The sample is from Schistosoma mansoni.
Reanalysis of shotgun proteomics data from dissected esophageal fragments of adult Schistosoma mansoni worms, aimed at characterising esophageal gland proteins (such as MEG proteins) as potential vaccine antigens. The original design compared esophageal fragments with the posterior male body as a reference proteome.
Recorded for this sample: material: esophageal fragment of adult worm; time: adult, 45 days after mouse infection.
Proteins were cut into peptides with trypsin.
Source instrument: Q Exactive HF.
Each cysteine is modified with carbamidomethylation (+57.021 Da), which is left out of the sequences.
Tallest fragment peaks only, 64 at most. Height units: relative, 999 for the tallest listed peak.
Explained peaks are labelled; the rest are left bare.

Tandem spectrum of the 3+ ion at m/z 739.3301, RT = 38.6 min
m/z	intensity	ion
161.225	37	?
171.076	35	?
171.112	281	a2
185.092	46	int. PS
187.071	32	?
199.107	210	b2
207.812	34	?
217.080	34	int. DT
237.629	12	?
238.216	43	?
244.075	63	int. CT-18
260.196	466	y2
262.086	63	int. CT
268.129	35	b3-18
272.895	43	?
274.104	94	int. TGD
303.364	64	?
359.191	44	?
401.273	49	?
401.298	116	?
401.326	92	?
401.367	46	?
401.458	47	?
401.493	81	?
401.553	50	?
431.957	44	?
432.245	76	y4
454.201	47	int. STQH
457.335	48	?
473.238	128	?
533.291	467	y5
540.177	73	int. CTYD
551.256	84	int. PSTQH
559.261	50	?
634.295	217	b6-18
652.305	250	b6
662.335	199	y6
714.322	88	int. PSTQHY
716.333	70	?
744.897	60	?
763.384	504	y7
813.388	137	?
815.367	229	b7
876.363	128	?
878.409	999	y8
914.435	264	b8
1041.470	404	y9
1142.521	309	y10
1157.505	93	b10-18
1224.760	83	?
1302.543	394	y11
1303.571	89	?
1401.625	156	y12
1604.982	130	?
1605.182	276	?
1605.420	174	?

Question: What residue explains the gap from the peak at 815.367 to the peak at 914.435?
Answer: The two peaks differ by 99.068; this matches valine (V), residue mass 99.068.

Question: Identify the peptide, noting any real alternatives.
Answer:
1. TPSTQHYVCTYDTETGDIK: 99%

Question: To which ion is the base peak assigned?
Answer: m/z 878.409 is identified as y8, representing the last 8 residues (DTETGDIK), charge 1+.

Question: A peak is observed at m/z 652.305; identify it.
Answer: The signal at m/z 652.305 corresponds to b6, namely the first 6 residues (TPSTQH), charge 1+.

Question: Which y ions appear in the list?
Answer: y2, y4, y5, y6, y7, y8, y9, y10, y11 and y12.

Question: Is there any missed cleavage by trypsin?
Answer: None were missed.